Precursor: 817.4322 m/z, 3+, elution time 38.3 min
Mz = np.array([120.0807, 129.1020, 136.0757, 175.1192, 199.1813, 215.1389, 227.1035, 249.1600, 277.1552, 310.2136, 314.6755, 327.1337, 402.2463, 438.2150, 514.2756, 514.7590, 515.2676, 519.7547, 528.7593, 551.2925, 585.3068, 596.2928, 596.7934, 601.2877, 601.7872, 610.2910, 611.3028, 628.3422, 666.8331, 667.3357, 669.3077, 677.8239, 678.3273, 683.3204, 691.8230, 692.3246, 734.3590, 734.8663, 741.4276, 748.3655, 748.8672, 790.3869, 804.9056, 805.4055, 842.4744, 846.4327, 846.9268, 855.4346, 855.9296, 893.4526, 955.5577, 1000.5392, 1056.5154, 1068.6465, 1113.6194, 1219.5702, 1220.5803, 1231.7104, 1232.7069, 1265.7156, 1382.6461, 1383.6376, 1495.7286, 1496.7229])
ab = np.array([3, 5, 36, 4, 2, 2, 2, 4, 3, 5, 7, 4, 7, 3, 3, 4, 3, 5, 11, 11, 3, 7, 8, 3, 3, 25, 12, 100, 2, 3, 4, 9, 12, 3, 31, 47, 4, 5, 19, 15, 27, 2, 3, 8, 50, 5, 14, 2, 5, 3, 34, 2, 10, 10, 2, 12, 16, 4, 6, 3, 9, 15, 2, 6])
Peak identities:
| m/z | ion |
|---|---|
| 175.1192 | y1 +R |
| 402.2463 | y3 +LN |
| 628.3422 | y5 +PE |
| 314.6755 | y5(2+) |
| 741.4276 | y6 +I |
| 842.4744 | y7 +T |
| 955.5577 | y8 +L |
| 1068.6465 | y9 +I |
| 1231.7104 | y10 +Y |
| 438.2150 | b4 |
| 551.2925 | b5 +L |
| 893.4526 | b9 |
| 1056.5154 | b10 +Y |
| 528.7593 | b10(2+) |
| 1219.5702 | b11 +Y |
| 610.2910 | b11(2+) |
| 1382.6461 | b12 +Y |
| 691.8230 | b12(2+) |
| 1495.7286 | b13 +I |
| 748.3655 | b13(2+) |
| 804.9056 | b14(2+) +L |
| 855.4346 | b15(2+) +T |
| 519.7547 | b10-H2O(2+) |
| 601.2877 | b11-H2O(2+) |
| 601.7872 | b11-NH3(2+) |
| 683.3204 | b12-NH3(2+) |
| 846.4327 | b15-H2O(2+) |
| 846.9268 | b15-NH3(2+) |
| 215.1389 | int LT |
| 227.1035 | int PE |
| 249.1600 | int YI-CO |
| 277.1552 | int YI |
| 327.1337 | int YY |
| 136.0757 | imm Y |
| 692.3246 | b12(2+) 13C |
| 748.8672 | b13(2+) 13C |
| 1220.5803 | b11 13C |
| 1232.7069 | y10 13C |
| 1383.6376 | b12 13C |
Peptide: KGDHLPSGTYYYILTIPELNR (0.99)
PTMs: none | Monoisotopic mass: 2449.2642 Da | Precursor error: +4.3 ppm | Bond coverage: 12 of 20 | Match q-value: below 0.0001 | From protein: Ig-like domain-containing protein (Celly_3260, F0RF61) | Position in protein: 1053-1073 | Organism: Cellulophaga lytica | Measured neutral mass: 2449.275 Da

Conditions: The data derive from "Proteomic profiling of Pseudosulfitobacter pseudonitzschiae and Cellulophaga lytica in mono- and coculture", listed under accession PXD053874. Organisms in this study: Cellulophaga lytica and Pseudosulfitobacter pseudonitzschiae. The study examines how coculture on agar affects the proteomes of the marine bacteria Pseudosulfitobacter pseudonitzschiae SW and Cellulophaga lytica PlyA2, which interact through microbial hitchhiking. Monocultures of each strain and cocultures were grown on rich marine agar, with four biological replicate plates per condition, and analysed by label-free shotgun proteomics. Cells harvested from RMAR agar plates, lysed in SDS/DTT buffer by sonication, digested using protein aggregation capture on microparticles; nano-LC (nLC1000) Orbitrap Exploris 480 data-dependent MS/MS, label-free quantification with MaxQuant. Sample conditions: material: cells from agar colonies; medium: RMAR agar (1.2% agar). The sample was digested using trypsin. Data were collected with HCD fragmentation on Orbitrap Exploris 480.